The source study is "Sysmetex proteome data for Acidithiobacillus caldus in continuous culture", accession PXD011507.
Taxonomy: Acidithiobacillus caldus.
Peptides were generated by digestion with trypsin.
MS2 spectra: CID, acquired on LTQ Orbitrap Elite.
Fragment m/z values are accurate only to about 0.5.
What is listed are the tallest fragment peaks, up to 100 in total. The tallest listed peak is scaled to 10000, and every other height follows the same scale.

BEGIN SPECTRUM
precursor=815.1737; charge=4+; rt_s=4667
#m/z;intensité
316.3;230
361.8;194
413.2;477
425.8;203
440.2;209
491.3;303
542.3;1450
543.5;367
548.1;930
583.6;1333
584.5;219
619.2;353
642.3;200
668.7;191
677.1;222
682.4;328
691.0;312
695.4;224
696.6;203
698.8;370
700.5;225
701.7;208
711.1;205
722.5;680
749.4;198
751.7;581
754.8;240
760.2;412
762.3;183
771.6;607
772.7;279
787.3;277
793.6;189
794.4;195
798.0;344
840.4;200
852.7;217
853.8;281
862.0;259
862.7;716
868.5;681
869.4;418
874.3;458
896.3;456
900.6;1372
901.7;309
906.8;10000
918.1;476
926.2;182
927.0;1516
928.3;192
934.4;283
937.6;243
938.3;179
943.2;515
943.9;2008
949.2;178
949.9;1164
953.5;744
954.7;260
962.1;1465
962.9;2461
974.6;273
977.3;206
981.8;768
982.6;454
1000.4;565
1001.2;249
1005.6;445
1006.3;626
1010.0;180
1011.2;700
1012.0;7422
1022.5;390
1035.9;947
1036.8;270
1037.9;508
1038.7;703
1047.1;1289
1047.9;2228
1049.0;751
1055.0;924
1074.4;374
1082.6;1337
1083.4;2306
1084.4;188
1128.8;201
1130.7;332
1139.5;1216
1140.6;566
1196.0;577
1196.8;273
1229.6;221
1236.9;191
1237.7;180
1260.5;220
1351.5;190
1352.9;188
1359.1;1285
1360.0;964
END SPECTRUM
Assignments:
| m/z | ion |
|---|---|
| 413.2 | b3 |
| 542.3 | b4 |
| 543.5 | b4 M+1 |
| 548.1 | b9^2 |
| 583.6 | b10^2 |
| 700.5 | y6 |
| 771.6 | y7 |
| 772.7 | y7 M+1 |
| 868.5 | b7 |
| 869.4 | b7 M+1 |
| 900.6 | y8 |
| 901.7 | y8 M+1 |
| 962.1 | y18^2 |
| 1012.0 | y19^2 |
| 1047.1 | y20^2 |
| 1082.6 | y21^2 |
| 1128.8 | y11 |
| 1139.5 | y22^2 |
| 1359.1 | y26^2 |
Ranked matches:
1) PEWEPTQILAAVAEVRDHSGGNEAQLQALK (0.99)
Modified residues: none; Formula: C142H225N41O47; Calculated mass: 3256.6477 Da; Matched intensity: 32%; Termini: one end was not made by the enzyme; Order taken from the database: P1-W3, P5-Q7, A13-S19, G20-N22, Q25-K30